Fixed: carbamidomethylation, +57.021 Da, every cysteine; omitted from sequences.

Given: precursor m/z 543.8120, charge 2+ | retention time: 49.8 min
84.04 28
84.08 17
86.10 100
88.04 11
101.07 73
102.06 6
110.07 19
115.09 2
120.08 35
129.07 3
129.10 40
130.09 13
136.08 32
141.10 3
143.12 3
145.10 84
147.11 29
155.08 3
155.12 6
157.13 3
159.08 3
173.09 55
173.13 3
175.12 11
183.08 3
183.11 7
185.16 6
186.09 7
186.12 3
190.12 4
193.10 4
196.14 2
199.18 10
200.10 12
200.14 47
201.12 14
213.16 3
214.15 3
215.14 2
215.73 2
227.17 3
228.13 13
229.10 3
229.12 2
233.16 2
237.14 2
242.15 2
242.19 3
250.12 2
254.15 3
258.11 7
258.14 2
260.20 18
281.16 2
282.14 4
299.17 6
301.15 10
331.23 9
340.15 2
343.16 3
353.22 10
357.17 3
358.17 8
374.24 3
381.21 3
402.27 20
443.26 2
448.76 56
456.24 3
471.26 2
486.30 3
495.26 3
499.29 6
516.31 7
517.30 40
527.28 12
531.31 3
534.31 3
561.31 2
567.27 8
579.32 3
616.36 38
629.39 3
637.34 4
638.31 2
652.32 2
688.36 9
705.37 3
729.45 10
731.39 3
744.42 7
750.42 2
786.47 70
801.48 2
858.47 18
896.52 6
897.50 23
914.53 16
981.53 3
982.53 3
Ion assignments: 147.11 is y1, 260.20 is y2, 331.23 is y3, 402.27 is y4, 517.30 is y5, 616.36 is y6, 729.45 is y7, 786.47 is y8, 914.53 is y9, 173.09 is b2, 301.15 is b3, 358.17 is b4, 471.26 is b5, 129.10 is y1-H2O, 130.09 is y1-NH3, 242.19 is y2-H2O, 499.29 is y5-H2O, 896.52 is y9-H2O, 897.50 is y9-NH3, 448.76 is y9-H2O++, 155.08 is b2-H2O, 145.10 is a2, 443.26 is a5, 185.16 is LV-CO internal, 186.09 is QG internal, 200.10 is AQ internal, 213.16 is LV internal, 258.11 is DAA internal, 299.17 is QGL internal, 357.17 is VDAA internal, 84.04 is imm. Q-NH3, 84.08 is imm. K-NH3, 86.10 is imm. L/I, 88.04 is imm. D, 101.07 is imm. Q
Likeliest peptide: TAQGLVDAALK
Probability: 0.99
Mass error: +1.3 ppm; Matched intensity: 68%; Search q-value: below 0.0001; Precursor neutral mass: 1085.609 Da; Order not shown by the fragments: T1-A2
Likely co-fragmented peptide: NINDLAANIK/2 at m/z 543.30, with 228.13 is b2, 374.24 is y3, 516.31 is y5, 629.39 is y6, 744.42 is y7, 858.47 is y8

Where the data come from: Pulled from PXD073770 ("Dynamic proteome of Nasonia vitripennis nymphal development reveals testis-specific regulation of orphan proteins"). Biological source: Nasonia vitripennis. The digesting enzyme was trypsin. Spectrometer: Q Exactive HF.